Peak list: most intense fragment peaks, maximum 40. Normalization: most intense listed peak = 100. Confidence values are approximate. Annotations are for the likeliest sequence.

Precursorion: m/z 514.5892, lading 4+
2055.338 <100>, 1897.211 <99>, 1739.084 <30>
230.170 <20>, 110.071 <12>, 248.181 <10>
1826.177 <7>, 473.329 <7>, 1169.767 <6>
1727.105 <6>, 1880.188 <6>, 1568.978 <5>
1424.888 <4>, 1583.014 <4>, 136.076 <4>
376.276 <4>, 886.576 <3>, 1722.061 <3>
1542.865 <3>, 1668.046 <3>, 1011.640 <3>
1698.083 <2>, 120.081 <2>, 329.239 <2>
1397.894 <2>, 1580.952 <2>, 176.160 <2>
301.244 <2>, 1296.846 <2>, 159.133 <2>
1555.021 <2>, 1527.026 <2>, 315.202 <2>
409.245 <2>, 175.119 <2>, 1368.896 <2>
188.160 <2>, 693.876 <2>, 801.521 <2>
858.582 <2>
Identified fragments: y1 +K(tmt) 376.28, y2 +P 473.33, y6 1169.77, y7 +K(tmt) 1527.03, y9 +AE 1727.11, b1 +(tmt)-V 329.24, b4 +AEK(tmt) 886.58, b8 1583.01, a1 301.24, a4 858.58, a8 1555.02, precursor 2055.34, whole tag 230.17
Top hit: (tmt)-VAEK(tmt)PLK(tmt)EPK(tmt)
Confidence: favoured, 80%
Other possibilities: anything else [outside chance, 20%]

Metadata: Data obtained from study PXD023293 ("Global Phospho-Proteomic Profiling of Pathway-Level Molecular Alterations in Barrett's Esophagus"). Sample source (organism): Homo sapiens. Recorded for this sample: material: esophageal biopsy; multiplexed: Barrett's esophagus, paired adjacent normal and non-Barrett's control biopsies. Enzyme: trypsin. Instrument used: Q Exactive HF-X. Peaks come from MaxQuant's processed lists, in which most multiply charged fragments are given as 1+.